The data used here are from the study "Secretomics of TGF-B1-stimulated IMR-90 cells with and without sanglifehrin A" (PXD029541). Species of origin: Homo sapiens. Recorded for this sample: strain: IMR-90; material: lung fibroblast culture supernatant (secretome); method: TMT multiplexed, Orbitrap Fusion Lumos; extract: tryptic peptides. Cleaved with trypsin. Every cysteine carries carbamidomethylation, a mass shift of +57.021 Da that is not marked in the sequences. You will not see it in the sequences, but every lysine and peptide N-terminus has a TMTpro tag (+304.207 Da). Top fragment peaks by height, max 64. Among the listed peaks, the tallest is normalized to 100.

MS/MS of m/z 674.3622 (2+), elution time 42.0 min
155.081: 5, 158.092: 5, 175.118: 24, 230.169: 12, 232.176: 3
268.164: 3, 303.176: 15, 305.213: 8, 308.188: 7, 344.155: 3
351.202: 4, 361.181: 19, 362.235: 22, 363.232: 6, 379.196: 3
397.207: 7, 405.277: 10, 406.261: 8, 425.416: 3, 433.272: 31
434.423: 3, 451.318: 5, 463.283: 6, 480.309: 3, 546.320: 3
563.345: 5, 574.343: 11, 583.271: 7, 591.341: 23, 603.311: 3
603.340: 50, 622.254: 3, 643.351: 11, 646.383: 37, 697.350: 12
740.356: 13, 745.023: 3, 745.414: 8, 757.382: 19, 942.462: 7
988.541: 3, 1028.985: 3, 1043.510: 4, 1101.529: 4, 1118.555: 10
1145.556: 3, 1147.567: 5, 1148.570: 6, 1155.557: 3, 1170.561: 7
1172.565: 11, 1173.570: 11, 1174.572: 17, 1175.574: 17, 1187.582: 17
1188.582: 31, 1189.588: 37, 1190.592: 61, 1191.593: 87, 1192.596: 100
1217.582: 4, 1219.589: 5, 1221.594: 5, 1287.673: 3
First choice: TGQPGLEGER
Certainty: 99%
Mods: only the fixed ones
Elemental formula: C50[13C]7H95N15[15N]2O20
Precursor error: -1.2 ppm
Intensity explained: 17%
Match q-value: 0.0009
Protein: Collagen alpha-3(V) chain (COL5A3, P25940)
Residues: 823-832
What each peak is:
* 158.09 = y1-NH3
* 175.12 = y1
* 305.21 = tag ion
* 344.16 = y3-NH3
* 361.18 = y3
* 379.20 = y7^2
* 406.26 = b1
* 463.28 = b2
* 563.35 = a3
* 591.34 = b3
* 603.31 = y5
* 740.36 = y7-NH3
* 745.41 = b5
* 757.38 = y7
* 942.46 = y9